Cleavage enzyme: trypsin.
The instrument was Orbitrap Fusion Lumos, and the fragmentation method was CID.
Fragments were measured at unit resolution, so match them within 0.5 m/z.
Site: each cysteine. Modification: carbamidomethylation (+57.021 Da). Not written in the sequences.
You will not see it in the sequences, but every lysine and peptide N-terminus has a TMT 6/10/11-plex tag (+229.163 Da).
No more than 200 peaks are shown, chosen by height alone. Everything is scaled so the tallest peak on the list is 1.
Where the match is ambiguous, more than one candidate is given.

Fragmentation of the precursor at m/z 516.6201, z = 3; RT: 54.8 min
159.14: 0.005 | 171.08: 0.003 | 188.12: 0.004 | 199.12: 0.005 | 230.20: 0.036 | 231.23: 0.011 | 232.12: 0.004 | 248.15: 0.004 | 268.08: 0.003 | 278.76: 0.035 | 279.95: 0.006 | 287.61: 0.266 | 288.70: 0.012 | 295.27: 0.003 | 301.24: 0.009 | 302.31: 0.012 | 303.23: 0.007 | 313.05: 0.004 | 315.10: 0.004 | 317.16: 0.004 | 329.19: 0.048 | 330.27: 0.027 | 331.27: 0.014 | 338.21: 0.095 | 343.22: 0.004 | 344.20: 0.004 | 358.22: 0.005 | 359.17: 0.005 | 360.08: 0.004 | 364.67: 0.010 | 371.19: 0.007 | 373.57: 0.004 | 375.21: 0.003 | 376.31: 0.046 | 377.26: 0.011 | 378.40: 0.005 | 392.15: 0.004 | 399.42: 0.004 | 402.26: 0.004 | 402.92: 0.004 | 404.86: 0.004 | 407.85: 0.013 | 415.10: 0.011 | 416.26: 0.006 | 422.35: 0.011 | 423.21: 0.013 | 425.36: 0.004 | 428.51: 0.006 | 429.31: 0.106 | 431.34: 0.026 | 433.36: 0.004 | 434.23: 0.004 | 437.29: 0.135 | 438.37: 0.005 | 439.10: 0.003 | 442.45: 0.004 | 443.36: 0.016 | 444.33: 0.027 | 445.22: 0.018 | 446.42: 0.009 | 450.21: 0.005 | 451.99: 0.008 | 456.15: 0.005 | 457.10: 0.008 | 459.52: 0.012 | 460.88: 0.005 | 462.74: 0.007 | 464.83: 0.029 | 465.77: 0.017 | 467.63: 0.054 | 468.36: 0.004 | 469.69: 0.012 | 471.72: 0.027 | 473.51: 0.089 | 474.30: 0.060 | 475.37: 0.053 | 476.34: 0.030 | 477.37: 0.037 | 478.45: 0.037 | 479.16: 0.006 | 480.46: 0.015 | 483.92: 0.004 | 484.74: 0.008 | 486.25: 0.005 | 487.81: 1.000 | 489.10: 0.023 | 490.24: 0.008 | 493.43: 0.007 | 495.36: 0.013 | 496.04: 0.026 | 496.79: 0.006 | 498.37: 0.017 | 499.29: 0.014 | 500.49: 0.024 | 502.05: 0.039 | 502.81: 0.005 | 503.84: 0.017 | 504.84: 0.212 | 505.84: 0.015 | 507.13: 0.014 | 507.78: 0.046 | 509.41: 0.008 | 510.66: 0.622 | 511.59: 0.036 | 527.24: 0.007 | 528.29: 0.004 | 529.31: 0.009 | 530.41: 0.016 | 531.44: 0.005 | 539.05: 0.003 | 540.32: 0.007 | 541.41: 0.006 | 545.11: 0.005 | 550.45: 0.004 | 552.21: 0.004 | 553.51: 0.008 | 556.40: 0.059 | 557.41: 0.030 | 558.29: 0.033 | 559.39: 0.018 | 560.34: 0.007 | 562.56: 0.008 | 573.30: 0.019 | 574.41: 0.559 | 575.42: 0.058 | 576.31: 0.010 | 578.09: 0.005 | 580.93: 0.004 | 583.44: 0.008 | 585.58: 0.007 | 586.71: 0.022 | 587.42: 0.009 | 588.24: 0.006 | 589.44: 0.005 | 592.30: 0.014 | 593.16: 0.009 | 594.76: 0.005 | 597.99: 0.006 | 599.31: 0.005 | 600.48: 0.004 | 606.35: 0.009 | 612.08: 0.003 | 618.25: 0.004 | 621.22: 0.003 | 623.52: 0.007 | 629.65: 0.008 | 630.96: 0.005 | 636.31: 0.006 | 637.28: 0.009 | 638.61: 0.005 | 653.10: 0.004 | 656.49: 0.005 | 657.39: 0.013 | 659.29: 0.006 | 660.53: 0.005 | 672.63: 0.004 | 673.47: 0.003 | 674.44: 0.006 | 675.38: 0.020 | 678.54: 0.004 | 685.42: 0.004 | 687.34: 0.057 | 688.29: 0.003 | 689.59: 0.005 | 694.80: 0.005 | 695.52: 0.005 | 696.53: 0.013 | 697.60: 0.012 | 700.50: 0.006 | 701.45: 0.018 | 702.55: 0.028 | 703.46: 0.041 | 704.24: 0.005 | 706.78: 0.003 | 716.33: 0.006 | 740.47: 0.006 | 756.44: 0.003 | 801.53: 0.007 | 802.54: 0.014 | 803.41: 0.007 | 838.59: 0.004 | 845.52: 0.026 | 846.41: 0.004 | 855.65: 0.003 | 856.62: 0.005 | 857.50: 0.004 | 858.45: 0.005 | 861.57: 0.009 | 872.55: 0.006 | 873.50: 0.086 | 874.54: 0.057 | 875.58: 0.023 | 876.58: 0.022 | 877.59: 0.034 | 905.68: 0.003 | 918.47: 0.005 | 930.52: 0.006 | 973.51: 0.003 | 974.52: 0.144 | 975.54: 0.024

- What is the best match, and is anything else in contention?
  EEAQWTPTK (prob. 99%)

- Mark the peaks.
  287.61 y3^2+, 338.21 y4^2+, 376.31 y1, 377.26 y1 isotope, 431.34 y5^2+, 437.29 b5^2+, 477.37 y2, 487.81 b6^2+, 510.66 prec-H2O^3+, 556.40 y3-H2O, 574.41 y3, 575.42 y3 isotope, 675.38 y4, 687.34 b4, 688.29 b4 isotope, 873.50 b5, 874.54 b5 isotope, 974.52 b6, 975.54 b6 isotope